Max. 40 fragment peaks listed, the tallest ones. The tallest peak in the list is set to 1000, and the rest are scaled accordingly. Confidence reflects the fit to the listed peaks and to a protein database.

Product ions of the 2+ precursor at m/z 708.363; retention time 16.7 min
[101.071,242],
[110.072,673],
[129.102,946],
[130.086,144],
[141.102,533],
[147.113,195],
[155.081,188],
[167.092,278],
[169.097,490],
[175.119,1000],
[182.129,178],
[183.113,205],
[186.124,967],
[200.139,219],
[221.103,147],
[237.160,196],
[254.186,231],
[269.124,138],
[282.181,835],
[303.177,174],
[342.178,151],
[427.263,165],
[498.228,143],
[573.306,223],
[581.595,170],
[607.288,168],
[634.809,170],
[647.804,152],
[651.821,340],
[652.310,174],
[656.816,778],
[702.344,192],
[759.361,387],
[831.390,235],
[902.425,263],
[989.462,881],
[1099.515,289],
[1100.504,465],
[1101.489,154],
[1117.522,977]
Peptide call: LK(cam)QSAEEQAQAR - moderate, 65%; or (cam)-LKQSAEEQAQAR - very weak, 20%
Protein: Plectin (PLEC, Q15149)
Residues: 2254-2265
Species: Homo sapiens
Measured neutral mass: 1414.711 Da
Assigned peaks for the first candidate:
* 101.07 = imm. Q
* 175.12 = y1
* 282.18 = b2-NH3
* 427.26 = b3
* 573.31 = y5
* 651.82 = y11^2+
* 702.34 = y6
* 831.39 = y7
* 902.43 = y8
* 989.46 = y9
* 1099.52 = y10-H2O
* 1100.50 = y10-NH3
* 1117.52 = y10

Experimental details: The sample was prepared from Homo sapiens. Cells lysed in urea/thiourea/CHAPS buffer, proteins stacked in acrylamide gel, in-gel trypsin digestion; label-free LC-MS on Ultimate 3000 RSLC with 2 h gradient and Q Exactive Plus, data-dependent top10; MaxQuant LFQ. Recorded for this sample: strain: HBLAK; material: cultured cells; genotype: empty vector control; health: benign urothelial; medium: CnT-Prime epithelial culture medium. The proteins were cleaved with trypsin. The fragments were produced by HCD.